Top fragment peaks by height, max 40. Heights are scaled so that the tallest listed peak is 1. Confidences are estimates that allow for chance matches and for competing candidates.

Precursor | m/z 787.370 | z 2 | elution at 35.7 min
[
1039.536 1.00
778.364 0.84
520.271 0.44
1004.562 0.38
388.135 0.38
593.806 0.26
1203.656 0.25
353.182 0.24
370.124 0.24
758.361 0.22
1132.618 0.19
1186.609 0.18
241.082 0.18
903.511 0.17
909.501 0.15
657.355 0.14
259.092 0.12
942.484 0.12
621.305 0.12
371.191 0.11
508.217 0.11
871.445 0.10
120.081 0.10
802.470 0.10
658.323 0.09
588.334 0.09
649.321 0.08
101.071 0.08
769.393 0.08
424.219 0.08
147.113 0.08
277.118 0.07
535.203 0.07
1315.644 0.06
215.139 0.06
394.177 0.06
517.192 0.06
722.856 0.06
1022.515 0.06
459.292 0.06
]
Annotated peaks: 120.081 (Imm-F); 147.113 (y1); 241.082 (b2-18); 259.092 (b2); 277.118 (EF internal); 370.124 (b3-18); 388.135 (b3); 394.177 (y3); 508.217 (y4); 517.192 (b4-18); 520.271 (y9^2+); 535.203 (b4); 593.806 (y10^2+); 621.305 (y5); 649.321 (y11-18^2+); 658.323 (y11^2+); 758.361 (y6); 778.364 (prec-18^2+); 871.445 (y7); 942.484 (y8); 1022.515 (y9-17); 1039.536 (y9); 1186.609 (y10); 1315.644 (y11)
Peptide candidates:
  EEEFPALHLNSC(+57.02)K	high
Elemental formula: C68H104N18O23S
Calculated monoisotopic mass: 1572.7242 Da
Explained intensity: 69%
Measured neutral mass: 1572.725 Da
Residues the ladder does not order: S11-C12

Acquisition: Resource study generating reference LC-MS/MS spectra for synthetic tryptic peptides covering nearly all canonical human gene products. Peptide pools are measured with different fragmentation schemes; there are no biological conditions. The fragmentation method was HCD. The sample consists of synthetic peptides.